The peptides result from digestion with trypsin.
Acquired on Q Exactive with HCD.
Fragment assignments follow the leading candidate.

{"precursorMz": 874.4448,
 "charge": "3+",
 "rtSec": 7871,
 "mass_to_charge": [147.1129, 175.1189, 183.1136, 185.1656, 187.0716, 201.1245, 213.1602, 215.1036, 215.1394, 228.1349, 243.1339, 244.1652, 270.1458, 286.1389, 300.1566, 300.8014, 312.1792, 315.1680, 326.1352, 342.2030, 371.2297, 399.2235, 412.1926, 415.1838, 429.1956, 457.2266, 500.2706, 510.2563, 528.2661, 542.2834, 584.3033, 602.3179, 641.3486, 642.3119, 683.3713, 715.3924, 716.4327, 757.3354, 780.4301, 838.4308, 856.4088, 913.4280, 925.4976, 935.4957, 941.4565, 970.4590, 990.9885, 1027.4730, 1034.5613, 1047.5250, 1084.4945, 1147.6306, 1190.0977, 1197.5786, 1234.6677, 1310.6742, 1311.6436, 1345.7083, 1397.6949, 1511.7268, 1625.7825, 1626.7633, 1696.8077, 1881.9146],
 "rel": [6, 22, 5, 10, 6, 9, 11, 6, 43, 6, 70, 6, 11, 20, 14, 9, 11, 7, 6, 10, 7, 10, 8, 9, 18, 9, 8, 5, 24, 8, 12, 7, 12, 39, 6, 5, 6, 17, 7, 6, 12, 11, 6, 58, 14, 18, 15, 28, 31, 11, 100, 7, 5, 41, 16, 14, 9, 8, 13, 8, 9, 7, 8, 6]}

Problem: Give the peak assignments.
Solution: 175.12 y1 | 312.18 y2 | 642.31 y5 | 757.34 y6 | 856.41 y7 | 913.43 y8 | 970.46 y9 | 1027.47 y10 | 1084.49 y11 | 1197.58 y12 | 1310.67 y13 | 1397.69 y14 | 1511.73 y15 | 1625.78 y16 | 1696.81 y17 | 1881.91 y19 | 941.46 y19²⁺ | 990.99 y20²⁺ | 1047.53 y21²⁺ | 1190.10 y24²⁺ | 243.13 b2 | 342.20 b3 | 457.23 b4 | 528.27 b5 | 641.35 b6 | 925.50 b9 | 1311.64 b13 | 510.26 b5-H2O | 215.14 a2 | 500.27 a5 | 183.11 internal-SL-H2O | 185.17 internal-IV-CO | 187.07 internal-DA | 201.12 internal-SL | 213.16 internal-IV | 215.10 internal-VD | 228.13 internal-LGG | 286.14 internal-VDA | 300.16 internal-DAI | 315.17 internal-NSL | 371.23 internal-SLLG | 399.22 internal-VDAI | 415.18 internal-EVDA

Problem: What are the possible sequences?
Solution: LEVDAIVNAANNSLLGGGGVDGC(+57.02)IHR
Conf.: confident

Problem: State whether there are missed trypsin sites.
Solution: No missed cleavages.

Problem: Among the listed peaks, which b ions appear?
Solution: b2, b3, b4, b5, b6, b9 and b13.